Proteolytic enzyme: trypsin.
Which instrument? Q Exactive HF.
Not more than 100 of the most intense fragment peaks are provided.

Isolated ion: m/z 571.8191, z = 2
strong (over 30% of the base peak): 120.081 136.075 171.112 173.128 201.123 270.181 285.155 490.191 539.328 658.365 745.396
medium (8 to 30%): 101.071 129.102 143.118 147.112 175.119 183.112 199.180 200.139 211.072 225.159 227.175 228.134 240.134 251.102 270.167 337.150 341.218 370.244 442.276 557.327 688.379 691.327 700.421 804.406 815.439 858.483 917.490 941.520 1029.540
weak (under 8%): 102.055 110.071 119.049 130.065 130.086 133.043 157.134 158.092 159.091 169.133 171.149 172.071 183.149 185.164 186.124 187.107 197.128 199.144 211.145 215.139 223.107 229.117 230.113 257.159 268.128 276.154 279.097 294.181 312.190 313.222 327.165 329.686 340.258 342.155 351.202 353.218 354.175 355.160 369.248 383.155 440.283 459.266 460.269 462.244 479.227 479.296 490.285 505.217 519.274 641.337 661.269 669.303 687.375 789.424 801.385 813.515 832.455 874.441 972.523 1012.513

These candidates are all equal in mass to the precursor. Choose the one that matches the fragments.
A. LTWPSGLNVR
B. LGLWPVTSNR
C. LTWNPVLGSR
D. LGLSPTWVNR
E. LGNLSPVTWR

E, namely LGNLSPVTWR.

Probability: 99%
Fragment assignments:
y1+	175.119
y3+	462.244
y5+	658.365
y5++	329.686
y6+	745.396
y7+	858.483
y8+	972.523
y9+	1029.540
b2+	171.112
b3+	285.155
y1-NH3+	158.092
y5-NH3+	641.337
y9-NH3+	1012.513
b3-NH3+	268.128
a2+	143.118
a3+	257.159
immonium W	159.091